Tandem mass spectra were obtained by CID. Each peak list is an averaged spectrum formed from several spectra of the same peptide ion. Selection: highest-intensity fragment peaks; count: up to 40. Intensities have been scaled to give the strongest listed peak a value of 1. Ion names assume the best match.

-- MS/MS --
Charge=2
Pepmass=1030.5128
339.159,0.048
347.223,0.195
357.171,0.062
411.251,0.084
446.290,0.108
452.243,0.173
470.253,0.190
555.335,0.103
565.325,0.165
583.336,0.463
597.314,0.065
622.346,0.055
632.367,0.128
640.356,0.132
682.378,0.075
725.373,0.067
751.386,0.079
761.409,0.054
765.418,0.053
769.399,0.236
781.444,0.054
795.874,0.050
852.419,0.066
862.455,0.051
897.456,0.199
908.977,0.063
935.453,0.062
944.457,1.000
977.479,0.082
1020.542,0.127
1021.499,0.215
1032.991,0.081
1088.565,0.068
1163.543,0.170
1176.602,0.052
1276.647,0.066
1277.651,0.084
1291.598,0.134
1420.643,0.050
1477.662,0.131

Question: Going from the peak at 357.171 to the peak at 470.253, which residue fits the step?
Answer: Difference 113.082, in line with leucine or isoleucine (L/I) (residue mass 113.084).

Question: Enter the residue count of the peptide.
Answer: Its length is 19 residues.

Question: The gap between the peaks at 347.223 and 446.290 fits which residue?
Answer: With a residue mass of 99.068, valine (V) matches the gap of 99.067.

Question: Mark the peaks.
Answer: {"339.159": "b(4)-18", "347.223": "y(3)", "357.171": "b(4)", "411.251": "internal-PSLL", "446.290": "y(4)", "452.243": "b(5)-18", "470.253": "b(5)", "555.335": "a(6)", "565.325": "b(6)-18", "583.336": "b(6)", "597.314": "internal-PSLLGE", "622.346": "b(7)-18", "632.367": "y(5)", "640.356": "b(7)", "751.386": "b(8)-18", "761.409": "y(6)", "769.399": "b(8)", "795.874": "y(14)^2", "852.419": "y(15)^2", "862.455": "y(7)", "897.456": "b(9)", "935.453": "y(17)-18^2", "944.457": "y(17)^2", "977.479": "y(8)", "1021.499": "precursor-18^2", "1163.543": "y(10)", "1291.598": "y(11)", "1420.643": "y(12)", "1477.662": "y(13)"}

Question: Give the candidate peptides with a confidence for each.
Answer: ATPSLLGEQGEDTEWVTVK
Estimated probability: 0.99
Could also be: none in contention

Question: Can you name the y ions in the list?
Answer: y3, y4, y5, y6, y7, y8, y10, y11, y12, y13, y14, y15 and y17.

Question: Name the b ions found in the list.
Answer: b4, b5, b6, b7, b8 and b9.